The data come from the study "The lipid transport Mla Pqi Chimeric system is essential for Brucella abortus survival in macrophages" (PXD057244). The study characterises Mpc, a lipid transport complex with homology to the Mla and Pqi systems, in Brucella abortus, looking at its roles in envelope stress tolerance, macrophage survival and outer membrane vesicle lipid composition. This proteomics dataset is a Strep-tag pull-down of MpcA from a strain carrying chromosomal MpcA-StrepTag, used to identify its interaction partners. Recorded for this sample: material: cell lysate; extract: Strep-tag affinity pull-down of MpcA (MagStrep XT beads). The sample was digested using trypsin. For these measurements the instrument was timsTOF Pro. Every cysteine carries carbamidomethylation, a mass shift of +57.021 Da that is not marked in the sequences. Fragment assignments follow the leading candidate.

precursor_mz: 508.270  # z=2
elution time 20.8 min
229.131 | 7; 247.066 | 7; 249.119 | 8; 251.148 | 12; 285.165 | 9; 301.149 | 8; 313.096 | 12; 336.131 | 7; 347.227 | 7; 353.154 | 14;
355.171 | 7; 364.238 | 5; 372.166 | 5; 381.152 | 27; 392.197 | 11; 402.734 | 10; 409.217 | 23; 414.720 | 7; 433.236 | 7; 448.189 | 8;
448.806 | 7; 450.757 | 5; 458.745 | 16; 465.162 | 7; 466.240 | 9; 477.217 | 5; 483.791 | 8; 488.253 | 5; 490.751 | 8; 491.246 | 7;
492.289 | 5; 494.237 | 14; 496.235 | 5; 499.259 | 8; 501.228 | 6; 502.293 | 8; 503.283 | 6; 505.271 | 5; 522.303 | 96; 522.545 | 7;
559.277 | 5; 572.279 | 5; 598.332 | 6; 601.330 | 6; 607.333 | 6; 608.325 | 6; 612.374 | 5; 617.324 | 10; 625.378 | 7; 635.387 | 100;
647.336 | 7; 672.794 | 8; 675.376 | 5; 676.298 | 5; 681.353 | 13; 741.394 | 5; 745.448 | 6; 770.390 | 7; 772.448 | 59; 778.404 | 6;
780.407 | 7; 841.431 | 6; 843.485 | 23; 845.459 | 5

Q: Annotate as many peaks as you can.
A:
* 409.22 = y3
* 522.30 = y4
* 635.39 = y5
* 772.45 = y6
* 843.49 = y7
* 450.76 = y8++
* 381.15 = b4
* 494.24 = b5
* 770.39 = b7
* 841.43 = b8
* 229.13 = y2-NH3
* 392.20 = y3-NH3
* 505.27 = y4-NH3
* 466.24 = a5
* 499.26 = parent-H2O++
* 251.15 = HL internal
* 364.24 = HLL internal

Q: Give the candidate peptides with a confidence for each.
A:
1. DGAHLLYAR: almost certain, 99%

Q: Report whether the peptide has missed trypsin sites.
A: No site was missed.

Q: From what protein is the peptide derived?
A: Uncharacterized protein (BruAb1_1686, Q57BH9), residues 15 to 23.